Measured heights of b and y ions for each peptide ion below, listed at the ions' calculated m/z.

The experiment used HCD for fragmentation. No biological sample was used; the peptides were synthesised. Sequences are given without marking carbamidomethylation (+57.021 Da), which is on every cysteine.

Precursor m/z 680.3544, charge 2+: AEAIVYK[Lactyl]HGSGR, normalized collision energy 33
(175.119,99) [y1+];
(201.087,582) [b2+];
(232.140,35) [y2+];
(272.124,901) [b3+];
(319.172,29) [y3+];
(357.188,41) [y6++];
(376.194,246) [y4+];
(385.208,225) [b4+];
(438.720,128) [y7++];
(484.277,65) [b5+];
(488.254,163) [y8++];
(513.253,484) [y5+];
(544.796,81) [y9++];
(580.315,132) [y10++];
(644.836,32) [y11++];
(713.369,404) [y6+];
(847.456,18) [b7+];
(876.432,986) [y7+];
(975.501,1000) [y8+];
(984.515,15) [b8+];
(1088.585,206) [y9+];
(1159.622,230) [y10+]

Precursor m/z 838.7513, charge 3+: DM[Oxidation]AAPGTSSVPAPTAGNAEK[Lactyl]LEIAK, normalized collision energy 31
(147.113,335) [y1+];
(218.150,315) [y2+];
(263.070,453) [b2+];
(331.234,182) [y3+];
(334.107,954) [b3+];
(405.144,446) [b4+];
(451.763,29) [y7++];
(460.277,181) [y4+];
(487.282,12) [y8++];
(502.197,59) [b5+];
(559.218,55) [b6+];
(573.361,166) [y5+];
(660.266,50) [b7+];
(707.383,1000) [y13++];
(742.901,36) [y14++];
(773.477,78) [y6+];
(791.428,281) [y15++];
(834.330,137) [b9+];
(902.519,144) [y7+];
(933.398,157) [b10+];
(971.447,17) [b20++];
(973.556,45) [y8+];
(1030.451,10) [b11+];
(1087.599,44) [y9+];
(1092.510,16) [b22++];
(1101.488,28) [b12+];
(1144.621,308) [y10+];
(1198.541,91) [b13+];
(1215.658,193) [y11+];
(1316.706,44) [y12+];
(1413.758,333) [y13+];
(1427.647,22) [b16+];
(1484.796,41) [y14+];
(1541.690,17) [b17+];
(1581.848,334) [y15+]

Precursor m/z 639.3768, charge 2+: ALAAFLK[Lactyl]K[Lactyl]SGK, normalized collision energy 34
(147.113,82) [y1+];
(185.128,1000) [b2+];
(204.134,136) [y2+];
(256.166,739) [b3+];
(291.166,252) [y3+];
(327.203,184) [b4+];
(346.203,13) [y5++];
(402.745,71) [y6++];
(474.271,75) [b5+];
(476.279,131) [y7++];
(491.282,622) [y4+];
(511.798,22) [y8++];
(587.355,15) [b6+];
(691.398,771) [y5+];
(787.471,14) [b7+];
(804.483,774) [y6+];
(951.551,903) [y7+];
(1022.588,594) [y8+];
(1093.625,739) [y9+]

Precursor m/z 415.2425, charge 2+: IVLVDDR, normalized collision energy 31
(175.119,156) [y1+];
(213.160,368) [b2+];
(252.624,3) [y4++];
(290.146,298) [y2+];
(309.166,5) [y5++];
(326.244,29) [b3+];
(358.701,4) [y6++];
(405.173,104) [y3+];
(425.312,2) [b4+];
(504.241,213) [y4+];
(540.339,2) [b5+];
(617.325,1000) [y5+];
(716.394,178) [y6+]

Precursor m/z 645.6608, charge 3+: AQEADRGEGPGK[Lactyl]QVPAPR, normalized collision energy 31
(172.108,106) [y3++];
(175.119,518) [y1+];
(200.103,381) [b2+];
(220.634,103) [y4++];
(272.172,159) [y2+];
(329.146,118) [b3+];
(343.209,96) [y3+];
(434.256,27) [y7++];
(440.262,1000) [y4+];
(511.293,135) [y9++];
(515.210,24) [b5+];
(539.330,292) [y5+];
(539.804,33) [y10++];
(604.325,65) [y11++];
(634.797,110) [b12++];
(667.389,194) [y6+];
(698.826,57) [b13++];
(710.886,149) [y13++];
(728.332,16) [b7+];
(748.360,63) [b14++];
(768.400,94) [y14++];
(803.918,263) [y15++];
(857.375,67) [b8+];
(867.505,6) [y7+];
(868.440,644) [y16++];
(914.396,55) [b9+];
(924.526,113) [y8+];
(1021.579,5) [y9+];
(1078.600,8) [y10+]

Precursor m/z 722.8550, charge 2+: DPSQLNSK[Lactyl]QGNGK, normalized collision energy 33
(147.113,131) [y1+];
(204.134,184) [y2+];
(213.087,345) [b2+];
(300.119,268) [b3+];
(318.177,130) [y3+];
(375.199,488) [y4+];
(428.178,347) [b4+];
(503.257,280) [y5+];
(541.262,224) [b5+];
(655.305,70) [b6+];
(665.341,94) [y12++];
(703.373,209) [y6+];
(742.337,49) [b7+];
(790.405,481) [y7+];
(904.448,1000) [y8+];
(942.453,33) [b8+];
(1017.532,732) [y9+];
(1145.591,159) [y10+];
(1232.623,257) [y11+]

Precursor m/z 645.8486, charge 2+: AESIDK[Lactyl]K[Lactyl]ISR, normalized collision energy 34
(175.119,152) [y1+];
(201.087,385) [b2+];
(262.151,266) [y2+];
(288.119,206) [b3+];
(375.235,199) [y3+];
(388.237,24) [y5++];
(401.203,10) [b4+];
(445.751,30) [y6++];
(502.293,14) [y7++];
(515.277,5) [b8++];
(516.230,12) [b5+];
(545.809,4) [y8++];
(575.351,285) [y4+];
(775.467,364) [y5+];
(890.494,1000) [y6+];
(916.462,10) [b7+];
(1003.578,225) [y7+];
(1029.546,4) [b8+];
(1090.610,628) [y8+];
(1219.653,12) [y9+]

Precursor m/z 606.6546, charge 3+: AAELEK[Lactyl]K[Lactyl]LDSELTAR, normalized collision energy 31
(143.081,518) [b2+];
(175.119,604) [y1+];
(246.156,134) [y2+];
(272.124,390) [b3+];
(338.685,27) [y6++];
(347.204,506) [y3+];
(385.208,141) [b4+];
(457.745,89) [b7++];
(460.288,484) [y4+];
(514.251,527) [b5+];
(552.798,63) [y9++];
(571.801,6) [b9++];
(589.330,503) [y5+];
(615.317,124) [b10++];
(652.856,173) [y10++];
(676.362,589) [y6+];
(714.367,199) [b6+];
(717.378,18) [y11++];
(736.380,9) [b12++];
(791.389,1000) [y7+];
(838.441,41) [y13++];
(904.473,340) [y8+];
(914.483,176) [b7+];
(1027.567,31) [b8+];
(1104.589,68) [y9+];
(1142.594,34) [b9+];
(1304.706,8) [y10+]

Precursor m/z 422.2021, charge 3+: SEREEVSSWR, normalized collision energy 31
(175.119,361) [y1+];
(217.082,64) [b2+];
(224.619,28) [y3++];
(251.616,1) [b4++];
(268.135,35) [y4++];
(316.138,141) [b5++];
(317.669,2) [y5++];
(361.198,172) [y2+];
(365.672,31) [b6++];
(373.183,49) [b3+];
(409.188,27) [b7++];
(448.230,335) [y3+];
(502.226,87) [b4+];
(524.762,85) [y8++];
(535.262,1000) [y4+];
(589.283,69) [y9++];
(631.268,732) [b5+];
(634.331,102) [y5+];
(730.337,160) [b6+];
(763.373,11) [y6+];
(817.369,24) [b7+];
(892.416,8) [y7+];
(904.401,2) [b8+]

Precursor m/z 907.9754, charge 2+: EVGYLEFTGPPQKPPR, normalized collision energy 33
(175.119,416) [y1+];
(229.118,137) [b2+];
(272.172,87) [y2+];
(286.140,261) [b3+];
(369.224,847) [y3+];
(438.756,37) [y8++];
(449.203,150) [b4+];
(489.280,77) [y9++];
(497.319,141) [y4+];
(562.287,66) [b5+];
(562.814,63) [y10++];
(627.336,103) [y11++];
(683.878,84) [y12++];
(691.330,36) [b6+];
(722.431,133) [y6+];
(765.409,58) [y13++];
(793.920,197) [y14++];
(819.484,604) [y7+];
(838.398,48) [b7+];
(843.454,78) [y15++];
(876.505,1000) [y8+];
(977.553,912) [y9+];
(1124.621,931) [y10+];
(1253.664,939) [y11+];
(1366.748,469) [y12+];
(1529.811,46) [y13+];
(1586.833,153) [y14+]

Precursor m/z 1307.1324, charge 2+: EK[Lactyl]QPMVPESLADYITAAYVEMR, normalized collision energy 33
(175.119,110) [y1+];
(306.159,53) [y2+];
(330.166,1000) [b2+];
(435.202,37) [y3+];
(458.225,159) [b3+];
(534.270,38) [y4+];
(686.318,24) [b5+];
(697.334,75) [y5+];
(768.371,74) [y6+];
(785.386,58) [b6+];
(839.408,39) [y7+];
(914.943,19) [y16++];
(940.456,82) [y8+];
(1053.540,53) [y9+];
(1098.514,16) [b9+];
(1216.603,168) [y10+];
(1331.630,41) [y11+];
(1402.667,99) [y12+];
(1515.751,35) [y13+];
(1602.783,72) [y14+];
(1828.879,513) [y16+];
(1927.947,18) [y17+]

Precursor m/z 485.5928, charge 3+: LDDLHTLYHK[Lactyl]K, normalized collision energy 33
(147.113,902) [y1+];
(229.118,324) [b2+];
(344.145,238) [b3+];
(347.229,959) [y2+];
(484.288,603) [y3+];
(499.775,746) [y7++];
(556.317,137) [y8++];
(613.830,304) [y9++];
(647.351,568) [y4+];
(671.344,992) [y10++];
(760.435,370) [y5+];
(861.483,1000) [y6+];
(998.542,309) [y7+]

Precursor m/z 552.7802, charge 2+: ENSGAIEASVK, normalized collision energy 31
(147.113,1000) [y1+];
(244.093,310) [b2+];
(246.181,94) [y2+];
(333.213,159) [y3+];
(387.721,11) [y8++];
(388.146,56) [b4+];
(404.250,340) [y4+];
(533.293,663) [y5+];
(572.267,17) [b6+];
(646.377,750) [y6+];
(717.414,216) [y7+];
(774.436,243) [y8+];
(861.468,770) [y9+];
(958.448,37) [b10+];
(975.511,68) [y10+]

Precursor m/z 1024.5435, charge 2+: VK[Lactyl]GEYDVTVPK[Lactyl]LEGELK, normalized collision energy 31
(147.113,56) [y1+];
(260.197,37) [y2+];
(300.192,498) [b2+];
(357.213,143) [b3+];
(389.239,18) [y3+];
(446.261,178) [y4+];
(486.256,295) [b4+];
(575.304,96) [y5+];
(580.795,7) [b10++];
(593.340,25) [y10++];
(649.319,42) [b5+];
(688.388,85) [y6+];
(764.346,199) [b6+];
(801.917,9) [b13++];
(830.427,36) [b14++];
(846.441,44) [y14++];
(863.415,95) [b7+];
(888.504,39) [y7+];
(894.949,3) [b15++];
(951.491,29) [b16++];
(964.462,48) [b8+];
(975.009,3) [y16++];
(985.556,1000) [y8+];
(1063.531,26) [b9+];
(1084.625,121) [y9+];
(1185.672,313) [y10+];
(1284.741,88) [y11+];
(1360.699,10) [b11+];
(1399.768,105) [y12+];
(1562.831,76) [y13+];
(1602.826,9) [b13+];
(1748.895,149) [y15+];
(1788.890,13) [b15+]